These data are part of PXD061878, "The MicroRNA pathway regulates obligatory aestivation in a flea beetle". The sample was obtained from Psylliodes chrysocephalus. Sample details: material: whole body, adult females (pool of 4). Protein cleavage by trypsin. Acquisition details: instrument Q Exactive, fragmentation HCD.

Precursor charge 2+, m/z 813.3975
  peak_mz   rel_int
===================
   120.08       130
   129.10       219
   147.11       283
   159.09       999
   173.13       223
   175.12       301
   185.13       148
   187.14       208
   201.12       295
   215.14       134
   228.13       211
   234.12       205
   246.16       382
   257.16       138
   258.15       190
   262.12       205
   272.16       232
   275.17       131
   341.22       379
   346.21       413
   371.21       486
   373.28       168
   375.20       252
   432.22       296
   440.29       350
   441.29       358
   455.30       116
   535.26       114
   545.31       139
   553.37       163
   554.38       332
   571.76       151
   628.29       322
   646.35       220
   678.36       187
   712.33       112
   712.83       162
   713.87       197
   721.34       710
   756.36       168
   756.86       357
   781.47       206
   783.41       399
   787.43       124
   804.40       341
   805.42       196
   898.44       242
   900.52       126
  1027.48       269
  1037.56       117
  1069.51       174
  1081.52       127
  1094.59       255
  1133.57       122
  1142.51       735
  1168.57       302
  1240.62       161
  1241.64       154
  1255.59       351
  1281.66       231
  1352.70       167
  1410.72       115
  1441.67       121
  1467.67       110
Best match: LAWLDEDHTIGEAR
Estimated confidence: confident, 99%
Also possible: none
Modified residues: none; Formula: C71H108N20O24; Calculated mass: 1624.7845 Da; Share of listed intensity explained: 49%; Backbone bonds with an ion: 13 of 13; Protein match: Aminopeptidase (PSYICH_LOCUS6241, A0A9P0CUU5); Location: 766-779; Precursor neutral mass: 1624.780 Da
Ions assigned:
ion	m/z
y(1)	175.12
y(2)	246.16
y(3)	375.20
y(4)	432.22
y(5)	545.31
y(6)	646.35
y(7)	783.41
y(8)	898.44
y(9)	1027.48
y(10)	1142.51
y(10)++	571.76
y(11)	1255.59
y(11)++	628.29
y(12)	1441.67
y(12)++	721.34
y(13)++	756.86
b(2)	185.13
b(3)	371.21
y(12)-H2O++	712.33
y(12)-NH3++	712.83
prec-H2O++	804.40
internal TI-CO	187.14
internal TI	215.14
W immonium	159.09
Looks chimeric with: SLANFGHLNDVIAQK, 2+, precursor 813.93. Ions: y(1) 147.11, b(2) 201.12, b(3) 272.16, y(2) 275.17, y(3) 346.21, y(7) 787.43, y(8) 900.52, b(10) 1069.51, y(10) 1094.59, b(11) 1168.57, b(12) 1281.66, b(13) 1352.70